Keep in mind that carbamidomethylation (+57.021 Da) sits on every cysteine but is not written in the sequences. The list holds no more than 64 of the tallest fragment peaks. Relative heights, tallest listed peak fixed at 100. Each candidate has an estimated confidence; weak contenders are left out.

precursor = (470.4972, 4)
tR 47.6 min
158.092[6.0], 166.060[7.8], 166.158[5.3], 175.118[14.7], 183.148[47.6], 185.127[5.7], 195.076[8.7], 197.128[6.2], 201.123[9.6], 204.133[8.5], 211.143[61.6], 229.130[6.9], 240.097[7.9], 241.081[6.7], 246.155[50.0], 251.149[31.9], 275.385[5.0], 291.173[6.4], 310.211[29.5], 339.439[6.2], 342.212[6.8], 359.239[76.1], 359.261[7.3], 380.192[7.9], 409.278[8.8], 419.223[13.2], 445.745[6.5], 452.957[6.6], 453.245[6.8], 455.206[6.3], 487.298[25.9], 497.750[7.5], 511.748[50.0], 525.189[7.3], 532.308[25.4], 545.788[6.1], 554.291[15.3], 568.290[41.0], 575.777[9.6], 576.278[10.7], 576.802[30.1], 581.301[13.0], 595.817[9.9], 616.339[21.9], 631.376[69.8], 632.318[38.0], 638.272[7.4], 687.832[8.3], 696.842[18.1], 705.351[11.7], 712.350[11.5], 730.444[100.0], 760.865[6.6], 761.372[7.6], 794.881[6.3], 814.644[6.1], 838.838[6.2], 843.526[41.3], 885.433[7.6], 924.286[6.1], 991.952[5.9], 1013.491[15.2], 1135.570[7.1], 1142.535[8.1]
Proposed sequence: IHEEEVRELQEQLAR
Reliability: 99%
Runners-up: n/a
Mods: none
Theoretical neutral mass: 1877.9595 Da
Precursor error: +0.1 ppm
Intensity explained: 39%
Bond coverage: 10 of 14
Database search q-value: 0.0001
Protein match: Glial fibrillary acidic protein (GFAP, P14136)
Protein positions: 203-217
Explained peaks:
158.092[6.0] = y1-NH3, 166.060[7.8] = unknown, 166.158[5.3] = unknown, 175.118[14.7] = y1, 183.148[47.6] = unknown, 185.127[5.7] = unknown, 195.076[8.7] = unknown, 197.128[6.2] = unknown, 201.123[9.6] = unknown, 204.133[8.5] = unknown, 211.143[61.6] = unknown, 229.130[6.9] = y2-NH3, 240.097[7.9] = unknown, 241.081[6.7] = unknown, 246.155[50.0] = y2, 251.149[31.9] = b2, 275.385[5.0] = unknown, 291.173[6.4] = unknown, 310.211[29.5] = unknown, 339.439[6.2] = unknown, 342.212[6.8] = y3-NH3, 359.239[76.1] = y3, 359.261[7.3] = unknown, 380.192[7.9] = b3, 409.278[8.8] = unknown, 419.223[13.2] = unknown, 445.745[6.5] = unknown, 452.957[6.6] = unknown, 453.245[6.8] = unknown, 455.206[6.3] = unknown, 487.298[25.9] = y4, 497.750[7.5] = unknown, 511.748[50.0] = b8++, 525.189[7.3] = HEEE internal, 532.308[25.4] = unknown, 545.788[6.1] = unknown, 554.291[15.3] = unknown, 568.290[41.0] = b9++, 575.777[9.6] = unknown, 576.278[10.7] = unknown, 576.802[30.1] = unknown, 581.301[13.0] = unknown, 595.817[9.9] = unknown, 616.339[21.9] = y5, 631.376[69.8] = unknown, 632.318[38.0] = b10++, 638.272[7.4] = b5, 687.832[8.3] = b11-H2O++, 696.842[18.1] = b11++, 705.351[11.7] = unknown, 712.350[11.5] = unknown, 730.444[100.0] = unknown, 760.865[6.6] = b12++, 761.372[7.6] = b12++ iso1, 794.881[6.3] = unknown, 814.644[6.1] = unknown, 838.838[6.2] = unknown, 843.526[41.3] = unknown, 885.433[7.6] = unknown, 924.286[6.1] = unknown, 991.952[5.9] = unknown, 1013.491[15.2] = unknown, 1135.570[7.1] = b9, 1142.535[8.1] = unknown

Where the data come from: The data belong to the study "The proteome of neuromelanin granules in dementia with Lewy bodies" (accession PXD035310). The sample was obtained from Homo sapiens. Protease used: trypsin. Precursors were fragmented using HCD; instrument: Orbitrap Fusion Lumos.